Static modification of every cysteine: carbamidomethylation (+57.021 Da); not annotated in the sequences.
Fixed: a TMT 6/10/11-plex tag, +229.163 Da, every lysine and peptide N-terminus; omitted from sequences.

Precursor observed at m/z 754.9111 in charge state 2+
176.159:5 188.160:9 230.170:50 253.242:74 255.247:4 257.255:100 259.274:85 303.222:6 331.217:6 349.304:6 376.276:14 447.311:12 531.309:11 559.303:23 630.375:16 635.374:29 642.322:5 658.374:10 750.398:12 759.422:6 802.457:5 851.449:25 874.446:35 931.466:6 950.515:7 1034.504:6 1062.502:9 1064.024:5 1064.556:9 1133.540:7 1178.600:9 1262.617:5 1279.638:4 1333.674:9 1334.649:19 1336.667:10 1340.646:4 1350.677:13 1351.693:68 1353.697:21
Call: TNNVTDGMAK
Estimated confidence: near certain
Chemical formula: C57[13C]8H111N15[15N]2O21S
Monoisotopic mass: 1507.8070 Da
Backbone bonds with an ion: 9 of 9
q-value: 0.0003
Taxon: Mytilus galloprovincialis
Neutral mass: 1507.808 Da
Fragment annotation:
176.159 5 ?
188.160 9 ?
230.170 50 tag ion
253.242 74 ?
255.247 4 ?
257.255 100 ?
259.274 85 ?
303.222 6 a1
331.217 6 b1
349.304 6 ?
376.276 14 y1
447.311 12 y2
531.309 11 a3
559.303 23 b3
630.375 16 a4
635.374 29 y4
642.322 5 ?
658.374 10 b4
750.398 12 y5
759.422 6 b5
802.457 5 ?
851.449 25 y6
874.446 35 b6
931.466 6 b7
950.515 7 y7
1034.504 6 ?
1062.502 9 b8
1064.024 5 ?
1064.556 9 y8
1133.540 7 b9
1178.600 9 y9
1262.617 5 ?
1279.638 4 ?
1333.674 9 ?
1334.649 19 ?
1336.667 10 ?
1340.646 4 ?
1350.677 13 ?
1351.693 68 ?
1353.697 21 ?

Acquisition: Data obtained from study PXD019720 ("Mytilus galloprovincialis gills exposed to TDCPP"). Sample organism: Mytilus galloprovincialis. Recorded for this sample: run type: fraction series; material: gills; mixed conditions: control, solvent control (acetone) and TDCPP 10 µg/L at 7 and 28 days; extract: high pH reversed-phase peptide fraction; fraction: fraction 4. The protein sample was treated with trypsin for digestion. Mass spectrometer: LTQ Orbitrap Elite.